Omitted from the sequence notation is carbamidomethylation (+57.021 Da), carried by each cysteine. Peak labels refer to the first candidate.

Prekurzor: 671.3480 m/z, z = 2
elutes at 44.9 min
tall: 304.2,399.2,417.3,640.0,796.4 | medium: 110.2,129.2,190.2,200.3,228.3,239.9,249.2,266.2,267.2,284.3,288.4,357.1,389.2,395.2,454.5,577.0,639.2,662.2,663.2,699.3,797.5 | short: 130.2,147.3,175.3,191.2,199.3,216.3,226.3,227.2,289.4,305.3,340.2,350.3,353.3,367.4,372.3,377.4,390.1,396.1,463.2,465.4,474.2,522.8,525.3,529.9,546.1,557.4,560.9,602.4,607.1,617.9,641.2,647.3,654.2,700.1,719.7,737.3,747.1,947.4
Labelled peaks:
ion	m/z
y1	175.3
y2	288.4
y4	474.2
y5	602.4
y6	699.3
y6++	350.3
y7	796.4
y10++	577.0
b1	190.2
b2	304.2
a3	389.2
b3-H2O or y7++	399.2
y3 or b3	417.3
p-NH3++	663.2
y6 isotope	700.1
y7 isotope	797.5
Assignment: [Acetyl]-M[Oxidation]NLEPPKGEIR, high, 99%
Modified residues: acetylation on the N-terminus and oxidation on M1; Calculated mass: 1340.6758 Da; Precursor mass error: +4.2 ppm; Intensity explained: 46%; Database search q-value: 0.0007; Organism: Mus musculus; Measured neutral mass: 1340.681 Da

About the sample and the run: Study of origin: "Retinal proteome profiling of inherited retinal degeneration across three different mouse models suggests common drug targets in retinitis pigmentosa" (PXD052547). Sample source (organism): Mus musculus. The sample: material: retina; genotype: RhoP23H/WT heterozygous; health: retinitis pigmentosa model (autosomal dominant). The digesting enzyme was trypsin. Fragment spectra were generated by HCD and measured on Orbitrap Fusion Lumos. Fragment tolerance: 0.5 m/z.